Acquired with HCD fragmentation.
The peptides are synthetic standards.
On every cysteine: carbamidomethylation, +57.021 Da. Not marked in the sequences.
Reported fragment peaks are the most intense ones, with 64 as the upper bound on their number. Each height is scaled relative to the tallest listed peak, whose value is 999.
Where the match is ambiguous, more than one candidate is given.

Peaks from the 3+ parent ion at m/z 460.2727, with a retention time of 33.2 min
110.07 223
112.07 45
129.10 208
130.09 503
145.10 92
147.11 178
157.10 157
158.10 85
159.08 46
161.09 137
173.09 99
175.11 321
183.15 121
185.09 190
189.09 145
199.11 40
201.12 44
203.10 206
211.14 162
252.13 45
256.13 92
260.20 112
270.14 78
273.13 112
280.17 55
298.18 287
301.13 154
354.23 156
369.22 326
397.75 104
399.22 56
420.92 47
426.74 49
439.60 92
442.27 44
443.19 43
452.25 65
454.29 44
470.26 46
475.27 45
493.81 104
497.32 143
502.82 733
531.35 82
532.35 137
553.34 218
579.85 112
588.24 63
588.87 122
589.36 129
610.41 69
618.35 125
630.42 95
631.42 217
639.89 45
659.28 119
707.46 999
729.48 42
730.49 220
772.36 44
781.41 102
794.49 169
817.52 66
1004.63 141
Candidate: TTATPLSPLKPPR
Probability correct: 99%
Modified residues: none | Formula: C62H107N17O18 | Calculated monoisotopic mass: 1377.7980 Da | Mass error: -1.3 ppm | Intensity explained: 58% | Backbone bonds with an ion: 9 of 12 | Neutral mass: 1377.796 Da
Labelled peaks: 707.46: y6; 502.82: y9(2+); 369.22: y3; 175.11: a2; 298.18: int. PLS; 553.34: y10(2+); 203.10: b2; 185.09: b2-18; 794.49: y7; 211.14: int. PL; 354.23: y6(2+); 497.32: y4; 1004.63: y9; 589.36: y11(2+)+i; 588.87: y11(2+); 183.15: int. PL-28; 579.85: y11-18(2+); 493.81: y9-18(2+); 397.75: y7(2+); 173.09: int. TA; 145.10: int. TA-28; 256.13: b3-18; 270.14: int. ATP; 610.41: y5; 399.22: int. TPLS; 280.17: int. PLS-18; 252.13: int. ATP-18; 201.12: int. LS; 454.29: y8(2+); 199.11: int. TP